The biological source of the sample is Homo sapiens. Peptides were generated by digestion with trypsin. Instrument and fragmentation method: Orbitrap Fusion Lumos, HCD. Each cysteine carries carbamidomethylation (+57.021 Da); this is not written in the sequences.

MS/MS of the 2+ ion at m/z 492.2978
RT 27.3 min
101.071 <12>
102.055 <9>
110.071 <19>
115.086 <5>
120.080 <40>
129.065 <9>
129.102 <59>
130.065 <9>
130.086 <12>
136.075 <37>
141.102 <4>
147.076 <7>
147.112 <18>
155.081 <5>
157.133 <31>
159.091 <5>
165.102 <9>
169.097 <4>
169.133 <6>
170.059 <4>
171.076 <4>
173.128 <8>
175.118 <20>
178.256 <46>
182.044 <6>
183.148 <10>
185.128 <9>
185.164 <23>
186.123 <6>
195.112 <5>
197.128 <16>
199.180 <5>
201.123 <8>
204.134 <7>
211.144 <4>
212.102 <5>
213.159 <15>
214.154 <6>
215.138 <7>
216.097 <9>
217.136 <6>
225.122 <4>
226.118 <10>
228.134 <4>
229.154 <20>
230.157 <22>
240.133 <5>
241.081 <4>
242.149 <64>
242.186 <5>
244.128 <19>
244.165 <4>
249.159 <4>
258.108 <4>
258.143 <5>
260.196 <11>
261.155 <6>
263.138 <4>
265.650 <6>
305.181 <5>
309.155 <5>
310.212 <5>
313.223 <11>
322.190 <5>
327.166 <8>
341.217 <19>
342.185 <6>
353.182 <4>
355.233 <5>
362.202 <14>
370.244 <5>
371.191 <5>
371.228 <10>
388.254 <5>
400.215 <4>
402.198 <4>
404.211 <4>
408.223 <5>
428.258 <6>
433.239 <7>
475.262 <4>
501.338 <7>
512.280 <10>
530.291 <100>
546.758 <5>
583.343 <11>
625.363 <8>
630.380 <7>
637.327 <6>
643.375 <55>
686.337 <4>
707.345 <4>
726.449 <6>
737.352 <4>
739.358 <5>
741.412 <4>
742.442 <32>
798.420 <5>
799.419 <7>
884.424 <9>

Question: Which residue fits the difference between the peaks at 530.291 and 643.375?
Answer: Peak-to-peak difference 113.084; matches leucine or isoleucine (L/I), residue mass 113.084.

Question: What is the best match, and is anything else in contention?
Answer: QKSVSIPPK
Probability: 0.85
Could also be: nothing close

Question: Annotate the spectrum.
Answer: {"101.07": "a1+", "129.10": "y1-H2O+", "130.09": "y1-NH3+", "147.11": "y1+", "240.13": "b2-NH3+", "244.17": "y2+", "265.65": "b5++", "322.19": "b6++", "327.17": "b3-NH3+", "341.22": "y3+", "362.20": "b7-NH3++", "512.28": "b5-H2O+", "530.29": "b5+", "625.36": "b6-H2O+", "643.38": "b6+"}
Probable second peptide in the scan: ALKDEEKM(ox)ELQEIQLK (4+, m/z 491.01): b2+ 185.13, y2+ 260.20, b3+ 313.22, y3+ 388.25, y4+ 501.34, y5+ 630.38, b6+ 686.34